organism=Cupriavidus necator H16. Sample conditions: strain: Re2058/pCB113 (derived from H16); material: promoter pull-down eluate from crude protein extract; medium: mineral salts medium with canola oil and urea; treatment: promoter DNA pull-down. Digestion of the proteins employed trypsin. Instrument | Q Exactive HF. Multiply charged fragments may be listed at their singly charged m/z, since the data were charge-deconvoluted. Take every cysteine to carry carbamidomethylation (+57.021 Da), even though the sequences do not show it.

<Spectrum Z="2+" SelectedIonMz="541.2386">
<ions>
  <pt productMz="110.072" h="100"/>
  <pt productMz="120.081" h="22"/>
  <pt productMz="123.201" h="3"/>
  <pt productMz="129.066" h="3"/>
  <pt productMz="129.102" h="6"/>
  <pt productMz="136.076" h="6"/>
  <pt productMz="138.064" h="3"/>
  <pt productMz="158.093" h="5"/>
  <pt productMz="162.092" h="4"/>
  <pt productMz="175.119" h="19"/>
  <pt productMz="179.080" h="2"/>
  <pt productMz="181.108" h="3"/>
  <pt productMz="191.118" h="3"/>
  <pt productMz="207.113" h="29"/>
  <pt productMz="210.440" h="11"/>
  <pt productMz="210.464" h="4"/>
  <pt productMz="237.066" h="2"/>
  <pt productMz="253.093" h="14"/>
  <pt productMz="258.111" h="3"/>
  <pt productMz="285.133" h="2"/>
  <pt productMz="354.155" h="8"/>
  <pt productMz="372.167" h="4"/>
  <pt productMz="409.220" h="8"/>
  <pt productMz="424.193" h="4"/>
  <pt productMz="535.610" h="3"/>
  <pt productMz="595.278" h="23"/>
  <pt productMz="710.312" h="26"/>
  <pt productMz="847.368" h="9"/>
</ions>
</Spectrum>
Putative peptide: SFHDGEAYR (confident, 99%)
Modified residues: none
Molecular formula: C47H64N14O16
Calculated monoisotopic mass: 1080.4625 Da
Error: +0.2 ppm
Share of listed intensity explained: 86%
Backbone bonds with an ion: 5 of 8
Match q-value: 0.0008
Neutral mass: 1080.463 Da
Order not shown by the fragments: S1-F2, G5-E6, A7-Y8
Matched peaks: 110.072 = Imm-H, 120.081 = Imm-F, 136.076 = Imm-Y, 158.093 = y1-17, 175.119 = y1, 207.113 = a2, 253.093 = int(HD), 258.111 = int(GEA), 285.133 = int(FH), 354.155 = b3-18, 372.167 = b3, 409.220 = y3, 424.193 = y7(2+), 595.278 = y5, 710.312 = y6, 847.368 = y7